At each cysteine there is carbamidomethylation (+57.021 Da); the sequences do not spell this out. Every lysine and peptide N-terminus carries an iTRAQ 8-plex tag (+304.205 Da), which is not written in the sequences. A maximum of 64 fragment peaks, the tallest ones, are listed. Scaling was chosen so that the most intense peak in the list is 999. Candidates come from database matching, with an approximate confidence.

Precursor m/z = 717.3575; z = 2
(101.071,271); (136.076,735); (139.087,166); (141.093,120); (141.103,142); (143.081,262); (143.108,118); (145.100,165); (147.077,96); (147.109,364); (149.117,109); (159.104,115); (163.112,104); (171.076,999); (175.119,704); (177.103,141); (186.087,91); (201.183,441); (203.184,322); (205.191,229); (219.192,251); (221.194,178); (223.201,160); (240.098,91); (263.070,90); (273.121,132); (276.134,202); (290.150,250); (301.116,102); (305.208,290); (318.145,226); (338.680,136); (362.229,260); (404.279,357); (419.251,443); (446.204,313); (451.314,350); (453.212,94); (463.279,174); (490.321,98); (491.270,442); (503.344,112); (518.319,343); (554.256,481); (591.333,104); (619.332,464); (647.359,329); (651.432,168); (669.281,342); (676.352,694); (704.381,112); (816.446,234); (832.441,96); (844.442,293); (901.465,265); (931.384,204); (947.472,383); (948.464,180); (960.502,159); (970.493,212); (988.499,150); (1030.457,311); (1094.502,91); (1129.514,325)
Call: VVFDDTYDR
Match confidence: high
Mods: only the fixed ones
Molecular formula: C57[13C]7H96N15[15N]O21
Error: -9.5 ppm
Intensity explained: 23%
Bonds covered: 7 of 8
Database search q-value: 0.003
Measured neutral mass: 1432.700 Da
Residues whose order the peaks leave open: F3-D4
Peak labels: [(136.076, "immonium Y"), (175.119, "y1"), (554.256, "y4"), (404.279, "b1"), (669.281, "y5"), (1030.457, "y8"), (290.150, "y2"), (931.384, "y7"), (273.121, "y2-NH3"), (503.344, "b2"), (453.212, "y3")]
Probably mixed in: NVEGQDM[Oxidation]LYQSLK/3 at m/z 717.05, with y3 651.432, b5 832.441, b6 947.472, b7 1094.502

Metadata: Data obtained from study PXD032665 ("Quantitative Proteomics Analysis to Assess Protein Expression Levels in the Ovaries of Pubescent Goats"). The sample comes from Capra hircus. Conditions of this sample: strain: Anhui white goat; material: ovary; itraq mix: prepubertal and pubertal ovaries. Protease for the digest: trypsin. Instrument of acquisition: Q Exactive HF.